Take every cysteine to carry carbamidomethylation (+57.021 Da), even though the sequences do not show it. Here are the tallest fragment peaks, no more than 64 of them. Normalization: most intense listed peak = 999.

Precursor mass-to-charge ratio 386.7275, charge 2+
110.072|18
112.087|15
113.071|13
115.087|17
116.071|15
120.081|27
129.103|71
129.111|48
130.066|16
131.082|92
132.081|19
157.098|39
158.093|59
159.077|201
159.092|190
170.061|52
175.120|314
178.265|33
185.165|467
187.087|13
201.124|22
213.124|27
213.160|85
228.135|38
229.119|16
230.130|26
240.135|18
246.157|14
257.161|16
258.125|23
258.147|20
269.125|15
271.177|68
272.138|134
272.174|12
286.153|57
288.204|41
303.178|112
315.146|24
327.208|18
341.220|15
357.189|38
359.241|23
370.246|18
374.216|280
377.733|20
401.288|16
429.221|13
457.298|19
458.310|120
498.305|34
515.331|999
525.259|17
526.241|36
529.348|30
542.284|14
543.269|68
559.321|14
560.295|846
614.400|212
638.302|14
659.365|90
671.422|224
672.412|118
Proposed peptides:
* LVWAGAR, firm, 99%
Modifications: none
Elemental formula: C36H57N11O8
Precursor mass error: +1.7 ppm
Matched intensity: 49%
Backbone bonds with an ion: 6 of 6
Neutral mass: 771.440 Da
Order taken from the database: none
Labelled peaks: 560.295 y5, 185.165 a2, 175.120 y1, 374.216 y4, 159.092 imm(W), 272.138 y5-NH3^2+, 303.178 y3, 659.365 y6, 213.160 b2, 543.269 y5-NH3, 158.093 y1-NH3, 286.153 y3-NH3, 357.189 y4-NH3, 230.130 int WA-CO, 315.146 int WAG, 258.125 int WA, 112.087 imm(R-NH3), 246.157 y2

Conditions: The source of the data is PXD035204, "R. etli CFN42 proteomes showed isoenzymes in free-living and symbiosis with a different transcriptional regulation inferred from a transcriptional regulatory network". The sample originates from Rhizobium etli CFN 42. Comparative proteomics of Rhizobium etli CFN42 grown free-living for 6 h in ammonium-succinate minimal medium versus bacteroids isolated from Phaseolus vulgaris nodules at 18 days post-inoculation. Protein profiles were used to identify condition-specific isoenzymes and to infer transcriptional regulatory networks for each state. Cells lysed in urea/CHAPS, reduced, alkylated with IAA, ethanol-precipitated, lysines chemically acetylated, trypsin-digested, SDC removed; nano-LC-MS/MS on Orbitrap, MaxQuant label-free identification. Experimental condition: strain: CFN42; material: free-living cells; setting: free-living culture; time: 6 h growth; medium: minimal medium with ammonium chloride and succinate. The digesting enzyme was trypsin. Spectra were recorded on LTQ using HCD fragmentation.